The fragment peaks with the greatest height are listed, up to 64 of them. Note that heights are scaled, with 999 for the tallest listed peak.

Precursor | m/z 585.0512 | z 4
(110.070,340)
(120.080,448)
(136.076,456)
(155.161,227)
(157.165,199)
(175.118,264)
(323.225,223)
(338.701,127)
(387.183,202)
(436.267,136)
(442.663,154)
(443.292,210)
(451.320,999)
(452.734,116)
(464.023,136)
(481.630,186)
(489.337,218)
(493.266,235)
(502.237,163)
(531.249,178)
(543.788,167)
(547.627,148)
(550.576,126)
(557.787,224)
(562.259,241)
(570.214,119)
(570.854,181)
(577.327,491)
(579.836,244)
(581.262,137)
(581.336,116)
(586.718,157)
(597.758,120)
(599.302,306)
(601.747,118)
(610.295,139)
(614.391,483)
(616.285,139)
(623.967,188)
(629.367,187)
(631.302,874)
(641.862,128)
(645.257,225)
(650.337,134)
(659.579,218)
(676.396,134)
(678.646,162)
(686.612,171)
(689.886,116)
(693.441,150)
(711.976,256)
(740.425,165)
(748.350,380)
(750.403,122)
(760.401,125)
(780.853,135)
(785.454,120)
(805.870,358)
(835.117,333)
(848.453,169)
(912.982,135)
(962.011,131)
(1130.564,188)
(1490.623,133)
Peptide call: (+304.21)-DLISHDEM(+15.99)FSDIYK(+304.21) (firm, 98%)
PTMs: a TMTpro tag on the N-terminus, oxidation on M8 and a TMTpro tag on K14
Calculated monoisotopic mass: 2336.1855 Da
Mass error: -4.2 ppm
Explained intensity: 34%
Backbone bonds with an ion: 7 of 13
Species: Homo sapiens
Neutral mass: 2336.176 Da
Stretches of unproven order: D1-D6, F9-S10
Fragment matches: 110.070: imm H, 120.080: imm F, 136.076: imm Y, 451.320: y1, 493.266: b6++, 557.787: b7++, 614.391: y2, 631.302: b8++, 748.350: b10++, 805.870: b11++

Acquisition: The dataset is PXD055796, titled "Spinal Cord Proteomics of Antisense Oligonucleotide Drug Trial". Sample organism: Homo sapiens. Experimental condition: run type: fraction series; material: spinal cord tissue; extract: high-pH reversed-phase peptide fraction; fraction: 62. Peptides were generated by digestion with trypsin. The instrument in this experiment was Orbitrap Astral; ions were fragmented by HCD.